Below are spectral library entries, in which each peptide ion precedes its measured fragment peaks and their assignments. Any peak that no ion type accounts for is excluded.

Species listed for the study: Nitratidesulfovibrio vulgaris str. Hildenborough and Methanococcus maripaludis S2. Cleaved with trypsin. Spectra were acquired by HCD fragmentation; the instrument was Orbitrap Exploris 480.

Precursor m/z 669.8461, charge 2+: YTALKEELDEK
[1175.611,199] [y(10)+]
[1074.572,883] [y(9)+]
[1063.534,542] [b(9)+]
[1003.534,534] [y(8)+]
[890.450,999] [y(7)+]
[762.354,733] [y(6)+]
[744.341,238] [y(6)-H2O+]
[633.310,249] [y(5)+]
[615.300,271] [y(5)-H2O+]
[588.314,666] [y(10)++]
[537.790,534] [y(9)++]
[504.269,182] [y(4)+]
[391.183,184] [y(3)+]
[336.156,359] [b(3)+]
[318.146,827] [b(3)-H2O+]
[276.156,859] [y(2)+]
[265.119,351] [b(2)+]
[258.146,736] [y(2)-H2O+]
[247.109,465] [b(2)-H2O+]
[237.124,570] [a(2)+]
[147.113,422] [y(1)+]
[136.076,686] [imm. Y]
[130.087,204] [y(1)-NH3+]
[129.103,780] [y(1)-H2O+]
Estimated confidence: 99%

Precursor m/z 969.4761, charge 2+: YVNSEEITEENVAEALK
[1676.810,113] [y(15)+ isotope]
[1675.814,93] [y(15)+]
[1561.760,96] [y(14)+]
[1474.739,119] [y(13)+]
[1345.690,380] [y(12)+]
[1328.672,53] [y(12)-NH3+]
[1216.649,434] [y(11)+]
[1103.562,999] [y(10)+]
[1002.513,304] [y(9)+]
[873.472,231] [y(8)+]
[818.364,54] [b(7)-NH3+]
[744.429,148] [y(7)+]
[722.301,160] [b(6)+]
[705.280,80] [b(6)-NH3+]
[704.293,61] [b(6)-H2O+]
[630.384,83] [y(6)+]
[593.256,80] [b(5)+]
[575.246,95] [b(5)-H2O+]
[531.315,250] [y(5)+]
[464.215,76] [b(4)+]
[460.278,138] [y(4)+]
[460.169,214] [internal NSEE]
[446.207,57] [b(4)-H2O+]
[377.184,235] [b(3)+]
[346.127,50] [internal SEE]
[331.236,161] [y(3)+]
[331.126,123] [internal NSE]
[313.114,64] [internal NSE-H2O]
[263.140,315] [b(2)+]
[260.199,64] [y(2)+]
[235.145,553] [a(2)+]
[202.083,159] [internal NS]
[147.113,96] [y(1)+]
[136.076,357] [imm. Y]
Estimated confidence: 99%